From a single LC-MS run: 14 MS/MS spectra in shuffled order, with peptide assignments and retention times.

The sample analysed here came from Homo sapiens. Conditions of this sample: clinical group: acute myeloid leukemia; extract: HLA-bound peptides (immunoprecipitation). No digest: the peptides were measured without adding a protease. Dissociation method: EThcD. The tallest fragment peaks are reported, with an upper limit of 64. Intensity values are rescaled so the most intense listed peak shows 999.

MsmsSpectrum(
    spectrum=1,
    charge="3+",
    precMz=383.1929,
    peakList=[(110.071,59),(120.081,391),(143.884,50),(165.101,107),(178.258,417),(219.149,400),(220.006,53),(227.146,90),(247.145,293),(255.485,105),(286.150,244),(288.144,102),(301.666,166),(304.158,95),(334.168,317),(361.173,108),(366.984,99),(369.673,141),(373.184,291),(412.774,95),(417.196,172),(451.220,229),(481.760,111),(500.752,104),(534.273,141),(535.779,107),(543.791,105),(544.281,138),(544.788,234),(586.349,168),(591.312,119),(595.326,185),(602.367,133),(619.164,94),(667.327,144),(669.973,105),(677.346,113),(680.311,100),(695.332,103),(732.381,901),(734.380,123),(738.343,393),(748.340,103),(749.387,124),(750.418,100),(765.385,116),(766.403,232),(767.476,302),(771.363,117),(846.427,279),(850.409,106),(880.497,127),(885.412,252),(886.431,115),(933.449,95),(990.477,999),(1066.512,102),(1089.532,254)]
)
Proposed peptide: FVFSPHNSGR (99%)
Interpreted peaks: 110.071 [immonium H], 120.081 [immonium F], 165.101 [c1], 219.149 [a2], 247.145 [b2], 334.168 [y6++], 369.673 [z7++], 417.196 [z4], 451.220 [y8++], 500.752 [y9++], 595.326 [c5], 667.327 [y6], 732.381 [c6], 738.343 [z7], 846.427 [c7], 885.412 [z8], 933.449 [c8], 990.477 [c9]
RT: 44.7 min

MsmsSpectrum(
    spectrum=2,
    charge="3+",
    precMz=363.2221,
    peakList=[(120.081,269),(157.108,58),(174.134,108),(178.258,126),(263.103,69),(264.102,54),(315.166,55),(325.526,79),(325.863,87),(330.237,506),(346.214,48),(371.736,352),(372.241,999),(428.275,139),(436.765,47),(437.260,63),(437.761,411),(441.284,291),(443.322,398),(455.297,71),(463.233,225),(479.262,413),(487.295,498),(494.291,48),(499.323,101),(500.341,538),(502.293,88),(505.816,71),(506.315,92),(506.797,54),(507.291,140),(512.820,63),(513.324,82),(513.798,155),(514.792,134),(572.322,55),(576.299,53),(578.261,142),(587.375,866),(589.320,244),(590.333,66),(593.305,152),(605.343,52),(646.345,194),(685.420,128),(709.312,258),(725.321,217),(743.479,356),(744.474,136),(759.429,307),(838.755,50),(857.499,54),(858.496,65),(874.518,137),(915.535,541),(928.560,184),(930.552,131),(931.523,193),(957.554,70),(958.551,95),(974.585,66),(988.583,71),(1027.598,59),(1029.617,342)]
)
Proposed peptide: RRIGSRMVL (99%)
Interpreted peaks: 157.108 [b2++], 174.134 [c1], 330.237 [c2], 372.241 [c6++], 437.761 [c7++], 443.322 [c3], 487.295 [c8++], 500.341 [c4], 502.293 [z4], 587.375 [c5], 589.320 [z5], 590.333 [z5+H], 605.343 [y5], 646.345 [z6], 743.479 [c6], 759.429 [z7], 857.499 [b7], 874.518 [c7], 915.535 [z8]
RT: 36.9 min

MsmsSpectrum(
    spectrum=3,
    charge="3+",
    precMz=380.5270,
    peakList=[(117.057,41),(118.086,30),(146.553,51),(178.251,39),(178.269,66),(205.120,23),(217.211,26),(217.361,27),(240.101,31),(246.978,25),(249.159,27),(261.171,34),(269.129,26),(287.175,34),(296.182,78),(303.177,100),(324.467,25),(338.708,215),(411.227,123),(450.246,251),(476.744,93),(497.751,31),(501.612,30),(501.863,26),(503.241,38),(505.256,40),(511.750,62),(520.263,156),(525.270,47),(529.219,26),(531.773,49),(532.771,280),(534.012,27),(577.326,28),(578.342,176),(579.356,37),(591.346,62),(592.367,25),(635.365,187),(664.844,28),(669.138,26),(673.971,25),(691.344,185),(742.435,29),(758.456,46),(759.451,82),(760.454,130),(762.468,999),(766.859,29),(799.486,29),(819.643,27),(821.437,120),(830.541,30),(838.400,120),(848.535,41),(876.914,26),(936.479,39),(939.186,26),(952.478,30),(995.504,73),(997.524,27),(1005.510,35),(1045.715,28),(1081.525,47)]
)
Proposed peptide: ERFKGWMSV (99%)
Interpreted peaks: 118.086 [y1], 205.120 [y2], 269.129 [b2-NH3], 303.177 [c2], 411.227 [c6++], 450.246 [c3], 476.744 [c7++], 497.751 [z8++], 503.241 [b8-NH3++], 511.750 [b8++], 520.263 [c8++], 578.342 [c4], 635.365 [c5], 691.344 [z6], 821.437 [c6], 838.400 [z7], 952.478 [c7]
RT: 68.4 min

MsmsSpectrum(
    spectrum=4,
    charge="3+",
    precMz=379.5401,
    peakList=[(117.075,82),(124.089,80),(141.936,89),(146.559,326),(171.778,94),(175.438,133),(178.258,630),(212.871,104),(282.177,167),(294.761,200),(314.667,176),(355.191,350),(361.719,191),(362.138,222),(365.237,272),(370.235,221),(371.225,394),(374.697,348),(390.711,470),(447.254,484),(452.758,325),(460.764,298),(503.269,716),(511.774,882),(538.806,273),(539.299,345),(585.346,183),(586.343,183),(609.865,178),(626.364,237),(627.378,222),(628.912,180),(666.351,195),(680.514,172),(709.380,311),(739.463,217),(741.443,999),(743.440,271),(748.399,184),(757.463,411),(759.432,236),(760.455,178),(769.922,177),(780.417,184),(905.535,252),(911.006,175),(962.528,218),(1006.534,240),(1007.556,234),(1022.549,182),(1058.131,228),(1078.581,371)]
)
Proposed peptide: DTYRRAIEL (99%)
Interpreted peaks: 355.191 [c5++], 362.138 [b3-H2O], 370.235 [y6-H2O++], 371.225 [z6++], 390.711 [c6++], 447.254 [c7++], 452.758 [z7++], 460.764 [y7++], 511.774 [c8++], 585.346 [z5], 709.380 [c5], 739.463 [y6-H2O], 741.443 [z6], 757.463 [y6], 780.417 [c6], 1022.549 [c8]
RT: 54.2 min

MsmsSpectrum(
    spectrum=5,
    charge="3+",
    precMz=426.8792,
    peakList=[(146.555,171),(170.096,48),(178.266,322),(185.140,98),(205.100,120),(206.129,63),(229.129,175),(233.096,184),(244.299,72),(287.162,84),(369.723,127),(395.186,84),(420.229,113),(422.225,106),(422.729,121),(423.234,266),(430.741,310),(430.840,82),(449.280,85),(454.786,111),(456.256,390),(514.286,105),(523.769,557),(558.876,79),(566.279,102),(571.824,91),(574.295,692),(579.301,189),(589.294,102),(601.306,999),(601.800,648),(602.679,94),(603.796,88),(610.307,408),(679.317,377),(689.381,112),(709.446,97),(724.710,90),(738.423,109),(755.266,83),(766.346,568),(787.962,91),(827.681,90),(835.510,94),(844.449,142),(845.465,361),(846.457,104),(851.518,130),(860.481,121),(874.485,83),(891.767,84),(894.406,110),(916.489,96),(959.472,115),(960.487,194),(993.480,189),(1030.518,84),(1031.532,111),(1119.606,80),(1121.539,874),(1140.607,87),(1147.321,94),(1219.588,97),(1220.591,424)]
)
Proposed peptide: MTADSRSQVQR (99%)
Interpreted peaks: 205.100 [a2], 233.096 [b2], 287.162 [z2], 422.225 [y7-NH3++], 422.729 [z7++], 430.741 [y7++], 514.286 [z4], 523.769 [y9++], 566.279 [z10++], 574.295 [y10++], 601.306 [z5], 679.317 [c6], 766.346 [c7], 844.449 [z7], 860.481 [y7], 894.406 [c8], 959.472 [z8], 960.487 [z8+H], 993.480 [c9], 1030.518 [z9], 1121.539 [c10]
RT: 16.5 min

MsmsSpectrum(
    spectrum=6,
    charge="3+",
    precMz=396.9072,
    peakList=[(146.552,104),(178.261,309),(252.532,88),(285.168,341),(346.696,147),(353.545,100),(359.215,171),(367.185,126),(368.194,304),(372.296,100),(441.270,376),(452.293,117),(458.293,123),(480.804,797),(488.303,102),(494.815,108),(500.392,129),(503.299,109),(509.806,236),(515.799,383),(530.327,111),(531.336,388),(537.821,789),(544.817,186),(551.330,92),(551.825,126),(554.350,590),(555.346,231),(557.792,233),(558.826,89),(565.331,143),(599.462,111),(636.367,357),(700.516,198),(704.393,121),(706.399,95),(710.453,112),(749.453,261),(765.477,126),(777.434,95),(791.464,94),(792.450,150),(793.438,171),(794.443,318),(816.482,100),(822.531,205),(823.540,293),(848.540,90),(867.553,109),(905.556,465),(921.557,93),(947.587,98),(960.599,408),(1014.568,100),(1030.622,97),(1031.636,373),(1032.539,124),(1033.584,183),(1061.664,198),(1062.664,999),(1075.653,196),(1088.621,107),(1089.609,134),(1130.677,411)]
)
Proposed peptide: (-17.03)-QRRLRIHNL (99%)
Interpreted peaks: 285.168 [c2], 367.185 [z3], 368.194 [z3+H], 441.270 [c3], 480.804 [c7++], 531.336 [z8++], 537.821 [c8++], 554.350 [c4], 636.367 [z5], 710.453 [c5], 749.453 [z6], 765.477 [y6], 822.531 [c6-H], 823.540 [c6], 905.556 [z7], 960.599 [c7], 1061.664 [z8], 1062.664 [z8+H]
RT: 39.1 min

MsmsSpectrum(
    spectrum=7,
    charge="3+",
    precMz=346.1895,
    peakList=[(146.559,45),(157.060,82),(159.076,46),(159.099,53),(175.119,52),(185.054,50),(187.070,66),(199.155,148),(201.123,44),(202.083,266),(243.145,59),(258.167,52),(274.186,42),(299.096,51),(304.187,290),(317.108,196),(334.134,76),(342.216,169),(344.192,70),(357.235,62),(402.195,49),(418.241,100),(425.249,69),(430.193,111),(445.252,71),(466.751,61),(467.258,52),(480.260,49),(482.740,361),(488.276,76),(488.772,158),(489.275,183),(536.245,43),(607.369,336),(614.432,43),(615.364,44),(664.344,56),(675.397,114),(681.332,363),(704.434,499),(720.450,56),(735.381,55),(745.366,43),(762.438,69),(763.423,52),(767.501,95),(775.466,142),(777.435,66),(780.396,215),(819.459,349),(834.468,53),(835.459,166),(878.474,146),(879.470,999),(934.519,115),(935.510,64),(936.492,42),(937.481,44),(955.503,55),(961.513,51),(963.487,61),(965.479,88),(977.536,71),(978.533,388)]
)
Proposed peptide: SNDIPHVVR (99%)
Interpreted peaks: 159.099 [z1], 175.119 [y1], 185.054 [b2-NH3], 202.083 [b2], 258.167 [z2], 274.186 [y2], 299.096 [b3-H2O], 304.187 [y5++], 317.108 [b3], 334.134 [c3], 357.235 [z3], 402.195 [a4], 418.241 [y7++], 430.193 [b4], 466.751 [y8-NH3++], 467.258 [z8++], 607.369 [y5], 681.332 [c6], 704.434 [z6], 720.450 [y6], 745.366 [b7-H2O], 780.396 [c7], 819.459 [z7], 879.470 [c8]
RT: 38.1 min

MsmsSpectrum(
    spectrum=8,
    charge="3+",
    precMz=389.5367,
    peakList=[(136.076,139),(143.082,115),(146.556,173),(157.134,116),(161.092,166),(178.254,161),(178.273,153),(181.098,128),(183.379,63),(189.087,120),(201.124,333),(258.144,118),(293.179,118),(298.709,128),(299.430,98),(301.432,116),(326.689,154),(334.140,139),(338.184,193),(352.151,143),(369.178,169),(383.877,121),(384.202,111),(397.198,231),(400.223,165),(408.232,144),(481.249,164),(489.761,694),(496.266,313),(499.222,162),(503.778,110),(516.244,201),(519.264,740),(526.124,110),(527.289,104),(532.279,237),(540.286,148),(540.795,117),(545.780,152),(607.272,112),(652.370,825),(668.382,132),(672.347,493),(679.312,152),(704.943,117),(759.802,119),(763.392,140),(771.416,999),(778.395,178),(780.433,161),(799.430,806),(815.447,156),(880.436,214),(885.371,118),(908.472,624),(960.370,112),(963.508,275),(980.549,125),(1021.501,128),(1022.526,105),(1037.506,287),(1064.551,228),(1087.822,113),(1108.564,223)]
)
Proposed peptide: STYFRVHEK (99%)
Interpreted peaks: 136.076 [immonium Y], 161.092 [a2], 189.087 [b2], 258.144 [y2-H2O], 326.689 [z5++], 334.140 [b3-H2O], 352.151 [b3], 369.178 [c3], 397.198 [z3], 400.223 [z6++], 408.232 [y6++], 481.249 [y7-NH3++], 489.761 [y7++], 496.266 [z4], 499.222 [b4], 516.244 [c4], 519.264 [c8++], 532.279 [z8++], 540.286 [y8++], 652.370 [z5], 668.382 [y5], 672.347 [c5], 771.416 [c6], 799.430 [z6], 815.447 [y6], 908.472 [c7], 963.508 [z7+H], 1037.506 [c8], 1064.551 [z8+H]
RT: 30.6 min

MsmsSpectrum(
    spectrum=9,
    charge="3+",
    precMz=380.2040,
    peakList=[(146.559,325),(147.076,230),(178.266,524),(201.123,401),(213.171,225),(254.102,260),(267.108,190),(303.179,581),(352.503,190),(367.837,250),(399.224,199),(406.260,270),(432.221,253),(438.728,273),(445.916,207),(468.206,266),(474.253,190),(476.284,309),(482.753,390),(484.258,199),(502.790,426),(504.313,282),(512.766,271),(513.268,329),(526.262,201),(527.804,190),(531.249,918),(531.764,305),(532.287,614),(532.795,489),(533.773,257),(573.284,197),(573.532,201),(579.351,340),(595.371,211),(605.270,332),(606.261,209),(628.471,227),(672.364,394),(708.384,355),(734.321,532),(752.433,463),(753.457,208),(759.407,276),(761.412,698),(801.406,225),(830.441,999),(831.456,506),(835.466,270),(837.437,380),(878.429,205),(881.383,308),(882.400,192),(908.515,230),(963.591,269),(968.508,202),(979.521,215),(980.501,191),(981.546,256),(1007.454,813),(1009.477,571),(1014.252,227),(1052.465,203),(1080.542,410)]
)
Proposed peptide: EREERLHGL (99%)
Interpreted peaks: 147.076 [c1], 303.179 [c2], 432.221 [c3], 484.258 [c7++], 512.766 [c8++], 513.268 [c8++ isotope], 579.351 [z5], 595.371 [y5], 708.384 [z6], 830.441 [c6], 837.437 [z7]
RT: 31.2 min

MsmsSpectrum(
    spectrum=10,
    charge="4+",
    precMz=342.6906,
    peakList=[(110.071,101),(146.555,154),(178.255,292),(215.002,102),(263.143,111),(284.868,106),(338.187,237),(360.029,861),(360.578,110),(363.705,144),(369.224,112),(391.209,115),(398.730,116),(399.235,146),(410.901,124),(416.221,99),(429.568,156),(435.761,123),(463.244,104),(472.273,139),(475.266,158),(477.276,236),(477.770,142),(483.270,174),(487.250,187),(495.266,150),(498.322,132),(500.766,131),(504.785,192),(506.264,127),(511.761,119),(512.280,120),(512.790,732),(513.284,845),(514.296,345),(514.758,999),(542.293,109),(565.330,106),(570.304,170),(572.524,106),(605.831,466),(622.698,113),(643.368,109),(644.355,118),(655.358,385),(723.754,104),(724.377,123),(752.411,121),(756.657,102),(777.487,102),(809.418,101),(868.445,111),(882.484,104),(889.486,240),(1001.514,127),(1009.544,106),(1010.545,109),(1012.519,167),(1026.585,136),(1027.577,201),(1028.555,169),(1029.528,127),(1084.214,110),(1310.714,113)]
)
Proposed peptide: HTIGGSRRAAWR (99%)
Interpreted peaks: 110.071 [immonium H], 338.187 [p-H2O++++], 363.705 [c7++], 369.224 [c3], 391.209 [b4-H2O], 410.901 [y11+++], 416.221 [z3], 477.276 [c9++], 483.270 [c5], 487.250 [z4], 495.266 [b10-H2O++], 500.766 [z9++], 512.790 [c10++], 565.330 [y10++], 570.304 [c6], 605.831 [c11++], 882.484 [c8]
RT: 22.4 min

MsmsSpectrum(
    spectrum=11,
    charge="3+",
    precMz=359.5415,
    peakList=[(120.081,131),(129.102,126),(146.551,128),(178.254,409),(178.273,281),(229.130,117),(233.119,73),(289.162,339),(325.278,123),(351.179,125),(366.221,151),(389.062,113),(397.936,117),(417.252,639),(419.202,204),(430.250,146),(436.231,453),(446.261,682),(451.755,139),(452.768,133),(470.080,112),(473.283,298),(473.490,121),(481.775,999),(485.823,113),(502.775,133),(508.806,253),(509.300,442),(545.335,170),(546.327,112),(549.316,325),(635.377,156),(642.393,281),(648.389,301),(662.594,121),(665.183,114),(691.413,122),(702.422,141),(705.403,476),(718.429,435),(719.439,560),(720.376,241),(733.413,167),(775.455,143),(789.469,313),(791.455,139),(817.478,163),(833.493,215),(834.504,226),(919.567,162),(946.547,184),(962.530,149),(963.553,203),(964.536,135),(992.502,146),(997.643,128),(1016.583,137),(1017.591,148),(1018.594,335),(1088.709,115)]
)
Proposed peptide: DRFLVGKEL (99%)
Interpreted peaks: 120.081 [immonium F], 289.162 [c2], 417.252 [c7++], 419.202 [b3], 430.250 [z4], 436.231 [c3], 446.261 [y4], 473.283 [z8++], 481.775 [c8++], 545.335 [y5], 549.316 [c4], 642.393 [z6], 648.389 [c5], 705.403 [c6], 789.469 [z7], 833.493 [c7], 962.530 [c8]
RT: 62.1 min

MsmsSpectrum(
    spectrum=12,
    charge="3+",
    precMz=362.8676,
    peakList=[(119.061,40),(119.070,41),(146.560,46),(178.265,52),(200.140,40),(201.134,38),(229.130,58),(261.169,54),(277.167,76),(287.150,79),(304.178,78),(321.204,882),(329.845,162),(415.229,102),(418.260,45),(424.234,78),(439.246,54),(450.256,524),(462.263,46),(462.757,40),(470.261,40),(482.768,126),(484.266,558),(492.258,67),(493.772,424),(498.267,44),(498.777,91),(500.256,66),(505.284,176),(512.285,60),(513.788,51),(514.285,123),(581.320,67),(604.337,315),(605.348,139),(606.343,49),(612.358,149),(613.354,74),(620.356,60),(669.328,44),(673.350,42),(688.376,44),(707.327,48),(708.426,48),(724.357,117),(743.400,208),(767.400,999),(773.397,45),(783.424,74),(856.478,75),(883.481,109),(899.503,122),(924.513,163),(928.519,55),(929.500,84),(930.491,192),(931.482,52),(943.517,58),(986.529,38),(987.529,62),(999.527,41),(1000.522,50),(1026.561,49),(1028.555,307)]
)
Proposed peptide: FRYKMRSV (99%)
Interpreted peaks: 287.150 [b2-NH3], 304.178 [b2], 321.204 [c2], 439.246 [a3], 450.256 [c6++], 462.263 [z7++], 470.261 [y7++], 484.266 [c3], 492.258 [y4], 493.772 [c7++], 604.337 [z5], 605.348 [z5+H], 612.358 [c4], 620.356 [y5], 743.400 [c5], 767.400 [z6], 783.424 [y6], 899.503 [c6], 924.513 [z7+H], 986.529 [c7]
RT: 37.9 min

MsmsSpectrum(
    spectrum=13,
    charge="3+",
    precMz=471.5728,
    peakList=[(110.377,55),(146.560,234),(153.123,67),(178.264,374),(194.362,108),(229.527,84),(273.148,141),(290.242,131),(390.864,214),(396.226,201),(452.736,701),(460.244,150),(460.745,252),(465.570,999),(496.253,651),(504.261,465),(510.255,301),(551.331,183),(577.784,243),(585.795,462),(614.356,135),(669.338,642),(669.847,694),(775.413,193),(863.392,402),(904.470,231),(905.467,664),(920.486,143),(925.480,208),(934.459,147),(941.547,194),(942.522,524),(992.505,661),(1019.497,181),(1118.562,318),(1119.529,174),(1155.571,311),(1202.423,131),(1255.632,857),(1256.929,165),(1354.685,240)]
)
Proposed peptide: EIYSESHRVHR (99%)
Interpreted peaks: 390.864 [y9+++], 396.226 [y6++], 452.736 [z7++], 460.745 [y7++], 465.570 [p-H2O+++], 496.253 [z8++], 504.261 [y8++], 510.255 [c4], 551.331 [z4], 577.784 [z9++], 585.795 [y9++], 775.413 [z6], 863.392 [c7], 904.470 [z7], 920.486 [y7], 992.505 [z8+H], 1019.497 [c8], 1118.562 [c9], 1155.571 [z9+H], 1255.632 [c10]
RT: 21.9 min

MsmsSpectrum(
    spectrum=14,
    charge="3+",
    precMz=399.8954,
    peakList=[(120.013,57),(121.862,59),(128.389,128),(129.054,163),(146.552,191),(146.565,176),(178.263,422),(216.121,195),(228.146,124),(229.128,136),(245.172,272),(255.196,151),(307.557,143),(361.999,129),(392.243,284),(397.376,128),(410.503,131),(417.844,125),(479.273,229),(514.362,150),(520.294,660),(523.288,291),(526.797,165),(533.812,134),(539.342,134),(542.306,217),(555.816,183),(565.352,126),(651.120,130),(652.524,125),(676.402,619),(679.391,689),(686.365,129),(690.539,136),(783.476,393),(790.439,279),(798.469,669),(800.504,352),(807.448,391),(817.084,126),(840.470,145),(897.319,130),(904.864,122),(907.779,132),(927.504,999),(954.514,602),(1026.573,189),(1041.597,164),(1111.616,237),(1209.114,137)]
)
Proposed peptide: ARFQRNHRL (99%)
Interpreted peaks: 228.146 [b2], 245.172 [c2], 392.243 [c3], 520.294 [c4], 523.288 [z4], 542.306 [c8++], 555.816 [z8++], 676.402 [c5], 679.391 [z5], 790.439 [c6], 807.448 [z6], 927.504 [c7], 954.514 [z7]
RT: 12.7 min